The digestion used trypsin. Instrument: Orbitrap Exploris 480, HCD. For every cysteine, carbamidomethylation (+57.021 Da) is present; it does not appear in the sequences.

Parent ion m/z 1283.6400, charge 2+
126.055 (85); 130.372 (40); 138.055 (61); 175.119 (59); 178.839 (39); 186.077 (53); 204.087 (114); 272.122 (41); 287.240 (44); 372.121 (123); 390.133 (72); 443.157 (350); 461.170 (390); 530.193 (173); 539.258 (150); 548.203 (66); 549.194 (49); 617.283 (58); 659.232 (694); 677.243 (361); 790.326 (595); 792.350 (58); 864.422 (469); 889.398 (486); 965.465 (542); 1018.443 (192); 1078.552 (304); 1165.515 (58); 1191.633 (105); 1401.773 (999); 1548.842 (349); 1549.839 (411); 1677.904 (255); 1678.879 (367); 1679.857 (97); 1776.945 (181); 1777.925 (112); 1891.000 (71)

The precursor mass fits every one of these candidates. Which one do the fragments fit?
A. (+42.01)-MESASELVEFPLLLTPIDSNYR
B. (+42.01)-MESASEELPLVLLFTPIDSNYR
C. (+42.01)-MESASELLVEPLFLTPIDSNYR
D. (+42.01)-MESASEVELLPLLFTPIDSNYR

A, peptide (+42.01)-MESASELVEFPLLLTPIDSNYR. For the b and y ions, the match counts are 17 for A, 8 for B, 11 for C and 10 for D.

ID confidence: 99%
Ion assignments: 175.119 -> y1, 372.121 -> b3-H2O, 390.133 -> b3, 443.157 -> b4-H2O, 461.170 -> b4, 530.193 -> b5-H2O, 539.258 -> y4, 548.203 -> b5, 659.232 -> b6-H2O, 677.243 -> b6, 790.326 -> b7, 864.422 -> y7, 889.398 -> b8, 965.465 -> y8, 1018.443 -> b9, 1078.552 -> y9, 1165.515 -> b10, 1191.633 -> y10, 1401.773 -> y12, 1548.842 -> y13, 1549.839 -> y13+i, 1776.945 -> y15